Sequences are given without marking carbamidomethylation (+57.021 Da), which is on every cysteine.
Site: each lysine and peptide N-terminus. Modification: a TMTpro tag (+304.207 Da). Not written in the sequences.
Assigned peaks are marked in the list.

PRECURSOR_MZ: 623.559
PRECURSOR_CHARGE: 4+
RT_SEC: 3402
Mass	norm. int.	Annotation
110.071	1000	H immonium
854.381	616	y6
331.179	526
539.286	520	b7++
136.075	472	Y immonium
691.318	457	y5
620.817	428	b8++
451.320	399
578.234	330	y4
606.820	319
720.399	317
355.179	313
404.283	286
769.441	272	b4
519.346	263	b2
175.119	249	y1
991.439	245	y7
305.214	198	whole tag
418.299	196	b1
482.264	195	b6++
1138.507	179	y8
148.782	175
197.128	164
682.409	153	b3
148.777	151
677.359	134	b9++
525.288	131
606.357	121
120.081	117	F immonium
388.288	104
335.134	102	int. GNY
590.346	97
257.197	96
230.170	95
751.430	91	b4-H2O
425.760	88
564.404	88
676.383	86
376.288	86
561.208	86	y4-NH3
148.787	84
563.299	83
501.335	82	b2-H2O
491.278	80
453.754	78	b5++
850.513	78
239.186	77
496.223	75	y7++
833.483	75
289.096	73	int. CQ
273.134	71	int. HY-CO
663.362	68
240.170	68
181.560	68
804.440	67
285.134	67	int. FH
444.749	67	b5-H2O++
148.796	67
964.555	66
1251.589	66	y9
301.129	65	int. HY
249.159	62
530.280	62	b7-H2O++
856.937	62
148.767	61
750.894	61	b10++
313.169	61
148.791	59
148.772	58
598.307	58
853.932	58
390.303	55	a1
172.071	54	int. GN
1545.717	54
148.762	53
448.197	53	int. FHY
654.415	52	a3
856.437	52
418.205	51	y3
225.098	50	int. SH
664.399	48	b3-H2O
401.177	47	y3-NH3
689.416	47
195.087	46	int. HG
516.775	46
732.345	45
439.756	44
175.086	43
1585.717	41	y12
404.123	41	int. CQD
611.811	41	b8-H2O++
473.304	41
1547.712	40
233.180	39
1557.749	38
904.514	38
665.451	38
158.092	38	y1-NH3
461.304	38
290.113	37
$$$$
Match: LTYSHGNYLFHYICQDR
Posterior probability: 0.99
Formula: C107[13C]7H164N28[15N]2O31S
Calculated monoisotopic mass: 2490.2075 Da
Backbone bonds with an ion: 15 of 16
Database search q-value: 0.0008
Protein: Vesicle-associated membrane protein 7 (VAMP7, P51809)
Protein positions: 43-59
Taxon: Homo sapiens

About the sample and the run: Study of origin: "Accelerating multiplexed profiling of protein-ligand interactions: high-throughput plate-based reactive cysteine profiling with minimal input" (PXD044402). The biological source of the sample is Homo sapiens. The sample: strain: HEK293T; material: cell lysate; extract: DBIA-labelled cysteine peptides, streptavidin enrichment. The protein sample was treated with trypsin for digestion. Peptides were fragmented with HCD and the spectra were recorded on Orbitrap Eclipse.